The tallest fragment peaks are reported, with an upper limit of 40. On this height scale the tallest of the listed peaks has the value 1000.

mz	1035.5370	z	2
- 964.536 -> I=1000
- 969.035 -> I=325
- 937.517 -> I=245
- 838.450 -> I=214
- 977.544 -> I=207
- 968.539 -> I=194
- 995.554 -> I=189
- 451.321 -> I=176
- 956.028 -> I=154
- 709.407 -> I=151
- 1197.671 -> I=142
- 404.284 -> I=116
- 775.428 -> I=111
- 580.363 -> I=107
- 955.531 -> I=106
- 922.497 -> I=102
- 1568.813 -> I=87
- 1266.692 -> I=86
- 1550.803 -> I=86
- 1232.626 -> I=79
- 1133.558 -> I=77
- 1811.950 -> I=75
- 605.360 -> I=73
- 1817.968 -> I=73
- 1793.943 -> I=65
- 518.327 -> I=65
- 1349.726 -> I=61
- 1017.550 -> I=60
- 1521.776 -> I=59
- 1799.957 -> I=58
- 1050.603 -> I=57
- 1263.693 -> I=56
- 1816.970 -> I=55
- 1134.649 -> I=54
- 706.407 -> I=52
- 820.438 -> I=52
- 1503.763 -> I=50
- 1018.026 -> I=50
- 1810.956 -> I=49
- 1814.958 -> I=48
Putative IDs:
1. [+304.2071]-VNSTS[+79.9663]FIVEEEK[+304.2071] (high, 99%)
Mods: a TMTpro tag on the N-terminus, phosphorylation on S5 and a TMTpro tag on K12
Formula: C76[13C]14H147N16[15N]4O32P
Calculated mass: 2069.0579 Da
Cleavages seen: 11 of 11
Species: Plasmodium falciparum
Residues whose order the peaks leave open: none
Ion assignments: b1 at 404.284; y1 at 451.321; b2 at 518.327; y2 at 580.363; b3 at 605.360; b4 at 706.407; y3 at 709.407; b5-H3PO4 at 775.428; y4-H2O at 820.438; y4 at 838.450; b6-H3PO4 at 922.497; y5 at 937.517; y6 at 1050.603; b7 at 1133.558; b8-H3PO4 at 1134.649; y7 at 1197.671; b8 at 1232.626; b9-H3PO4 at 1263.693; y8-H3PO4 at 1266.692; b11-H3PO4 at 1521.776; y11-H3PO4 at 1568.813

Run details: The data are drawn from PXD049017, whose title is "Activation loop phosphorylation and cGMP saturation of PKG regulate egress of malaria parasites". The origin of the sample is Plasmodium falciparum 3D7. Conditions of this sample: strain: 3D7; material: schizonts; treatment: compound 2 for 2 h then washout for 15 min; extract: phosphopeptides (SMOAC TiO2 and Fe-NTA), high pH reversed-phase fraction; tmt mix: PKG-GFP control, pkg T695A and pkg T695E lines (rapamycin treated), 3 biological x 2 technical replicates; fraction: 4. Protease used: trypsin. The mass spectrometer used was Orbitrap Eclipse, with CID as the fragmentation method.